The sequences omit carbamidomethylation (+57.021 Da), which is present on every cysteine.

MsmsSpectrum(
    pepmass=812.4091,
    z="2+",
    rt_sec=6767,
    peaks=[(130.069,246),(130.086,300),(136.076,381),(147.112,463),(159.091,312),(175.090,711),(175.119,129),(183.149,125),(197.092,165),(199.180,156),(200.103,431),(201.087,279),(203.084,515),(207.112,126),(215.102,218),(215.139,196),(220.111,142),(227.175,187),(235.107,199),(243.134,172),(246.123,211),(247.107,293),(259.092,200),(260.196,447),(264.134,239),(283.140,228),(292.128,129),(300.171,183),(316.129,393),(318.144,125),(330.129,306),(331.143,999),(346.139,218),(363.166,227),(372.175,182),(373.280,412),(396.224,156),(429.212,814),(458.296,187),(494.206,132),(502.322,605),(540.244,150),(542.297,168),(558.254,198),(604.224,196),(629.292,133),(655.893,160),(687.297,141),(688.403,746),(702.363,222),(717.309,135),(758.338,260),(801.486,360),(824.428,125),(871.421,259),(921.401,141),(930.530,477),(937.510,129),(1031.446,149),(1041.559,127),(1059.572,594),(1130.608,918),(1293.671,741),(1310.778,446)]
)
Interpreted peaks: y1 +K at 147.11, y2 +L at 260.20, y3 +L at 373.28, y4 +E at 502.32, y5 +W at 688.40, y6 +L at 801.49, y7 +E at 930.53, y8 +E at 1059.57, y9 +A at 1130.61, y10 +Y at 1293.67, b2 +MA at 203.08, b3 +Q at 331.14, b4 +Y at 494.21, y1-NH3 at 130.09, y8-H2O at 1041.56, y11-H2O^2 at 702.36, a2 at 175.09, int. LL-CO at 199.18, int. AQ at 200.10, int. AE at 201.09, int. YA-CO at 207.11, int. EL-CO at 215.14, int. LL at 227.18, int. YA at 235.11, int. EL at 243.13, int. EE at 259.09, int. QY-CO at 264.13, int. QY at 292.13, int. LW at 300.17, int. WE at 316.13, int. AEE at 330.13, int. AQY at 363.17, int. EEL at 372.18, int. ELW at 429.21, int. LWEL at 542.30, int. EELW at 558.25, imm(Y) at 136.08, imm(W) at 159.09
Shortlist:
#1 MAQYAEELWELLK | almost certain
Modifications: none | Elemental formula: C75H114N16O22S | Calculated monoisotopic mass: 1622.8014 Da | Error: +1.4 ppm | Residues whose order the peaks leave open: M1-A2

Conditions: Organism(s): Cajanus cajan. Recorded for this sample: material: leaf. The protease used was trypsin. Spectra from Q Exactive HF.